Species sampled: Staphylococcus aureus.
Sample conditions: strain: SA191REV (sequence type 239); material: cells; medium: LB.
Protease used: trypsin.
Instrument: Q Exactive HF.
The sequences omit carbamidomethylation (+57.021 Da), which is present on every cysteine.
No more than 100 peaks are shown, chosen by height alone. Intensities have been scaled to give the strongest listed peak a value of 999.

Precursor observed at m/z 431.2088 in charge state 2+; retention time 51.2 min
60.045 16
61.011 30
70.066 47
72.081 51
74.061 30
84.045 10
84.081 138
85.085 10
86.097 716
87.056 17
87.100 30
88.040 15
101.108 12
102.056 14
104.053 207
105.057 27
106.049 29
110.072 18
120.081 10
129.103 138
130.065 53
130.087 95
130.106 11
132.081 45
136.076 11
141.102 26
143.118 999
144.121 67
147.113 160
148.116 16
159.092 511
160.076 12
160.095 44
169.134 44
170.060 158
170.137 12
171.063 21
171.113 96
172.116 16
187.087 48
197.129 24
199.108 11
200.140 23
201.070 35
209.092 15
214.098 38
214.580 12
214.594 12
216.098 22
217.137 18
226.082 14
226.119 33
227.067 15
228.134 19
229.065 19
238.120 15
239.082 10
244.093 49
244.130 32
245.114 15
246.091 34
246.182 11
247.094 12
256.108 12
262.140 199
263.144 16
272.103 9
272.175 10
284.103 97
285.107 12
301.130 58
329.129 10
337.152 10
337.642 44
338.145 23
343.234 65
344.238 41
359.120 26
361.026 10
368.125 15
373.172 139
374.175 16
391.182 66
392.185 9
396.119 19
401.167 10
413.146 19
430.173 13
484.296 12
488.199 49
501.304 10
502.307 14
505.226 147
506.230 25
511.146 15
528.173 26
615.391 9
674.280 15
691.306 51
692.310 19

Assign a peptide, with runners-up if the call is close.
{"GLWNEDK": "very strong, 98%"}

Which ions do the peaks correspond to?
147.113 y1+ | 262.140 y2+ | 391.182 y3+ | 505.226 y4+ | 691.306 y5+ | 171.113 b2+ | 129.103 y1-H2O+ | 130.087 y1-NH3+ | 244.130 y2-H2O+ | 245.114 y2-NH3+ | 373.172 y3-H2O+ | 488.199 y4-NH3+ | 674.280 y5-NH3+ | 337.152 y5-H2O++ | 337.642 y5-NH3++ | 143.118 a2+ | 216.098 internal NE-CO | 226.082 internal NE-H2O | 244.093 internal NE | 301.130 internal WN | 359.120 internal NED | 430.173 internal WNE | 84.045 Imm-E-H2O | 84.081 Imm-K-NH3 | 86.097 Imm-L/I | 87.056 Imm-N | 88.040 Imm-D | 101.108 Imm-K | 102.056 Imm-E | 159.092 Imm-W | 85.085 Imm-K-NH3 M+1 | 87.100 Imm-L/I M+1 | 130.106 y1-H2O+ M+1 | 144.121 a2+ M+1 | 148.116 y1+ M+1 | 160.095 Imm-W M+1 | 172.116 b2+ M+1 | 263.144 y2+ M+1 | 338.145 y5-NH3++ M+1 | 374.175 y3-H2O+ M+1 | 392.185 y3+ M+1 | 506.230 y4+ M+1 | 692.310 y5+ M+1

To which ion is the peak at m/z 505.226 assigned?
The peak at m/z 505.226 is y4+: the last 4 residues (NEDK), charge 1+.

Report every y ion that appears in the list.
y1, y2, y3, y4 and y5.

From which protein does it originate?
Pyruvate dehydrogenase E1 component subunit alpha (pdhA, P60089), residues 309 to 315.

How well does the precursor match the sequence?
Using the theoretical m/z of 431.2087, one obtains an error of +0.2 ppm.